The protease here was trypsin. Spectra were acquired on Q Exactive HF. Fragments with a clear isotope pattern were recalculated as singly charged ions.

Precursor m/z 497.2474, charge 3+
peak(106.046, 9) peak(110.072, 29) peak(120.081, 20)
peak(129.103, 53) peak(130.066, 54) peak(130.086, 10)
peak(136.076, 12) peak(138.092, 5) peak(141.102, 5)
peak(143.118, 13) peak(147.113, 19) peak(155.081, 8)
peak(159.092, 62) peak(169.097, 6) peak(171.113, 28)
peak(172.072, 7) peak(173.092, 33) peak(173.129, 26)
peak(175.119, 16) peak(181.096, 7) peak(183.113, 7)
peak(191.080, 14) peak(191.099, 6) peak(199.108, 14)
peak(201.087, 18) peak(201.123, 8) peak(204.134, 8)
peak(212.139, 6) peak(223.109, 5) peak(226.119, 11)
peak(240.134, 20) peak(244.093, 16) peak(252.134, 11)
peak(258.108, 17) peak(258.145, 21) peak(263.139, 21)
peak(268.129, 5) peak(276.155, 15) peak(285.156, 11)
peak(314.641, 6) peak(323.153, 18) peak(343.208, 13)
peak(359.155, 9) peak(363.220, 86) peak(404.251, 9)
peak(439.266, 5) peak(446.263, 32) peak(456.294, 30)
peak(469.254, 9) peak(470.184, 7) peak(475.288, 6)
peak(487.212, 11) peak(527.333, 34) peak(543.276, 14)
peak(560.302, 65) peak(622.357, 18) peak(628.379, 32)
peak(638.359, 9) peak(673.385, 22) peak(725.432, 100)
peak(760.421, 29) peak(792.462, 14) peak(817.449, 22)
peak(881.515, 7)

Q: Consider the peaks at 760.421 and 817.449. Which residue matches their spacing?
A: A difference of 57.028 is observed; it matches glycine (G), residue mass 57.021.

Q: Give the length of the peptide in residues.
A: Residue count: 13.

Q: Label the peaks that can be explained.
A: 129.103 [y1-H2O] | 130.066 [y2-NH3++] | 130.086 [y1-NH3] | 147.113 [y1] | 159.092 [imm W] | 226.119 [b2-H2O] | 258.145 [y2-H2O] | 276.155 [y2] | 285.156 [int ING] | 359.155 [b3] | 446.263 [y4] | 470.184 [b4-NH3] | 487.212 [b4] | 543.276 [y5-NH3] | 560.302 [y5] | 673.385 [y6] | 760.421 [y7] | 817.449 [y8]

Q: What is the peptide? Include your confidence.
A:
- DKDQWGSINGLEK - 0.99

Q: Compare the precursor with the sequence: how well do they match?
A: The computed m/z is 497.2476; the error is therefore -0.3 ppm.

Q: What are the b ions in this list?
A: b3 and b4.

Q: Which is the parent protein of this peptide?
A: Superoxide dismutase (sodF1, A0ABY3Z643), residues 52 to 64.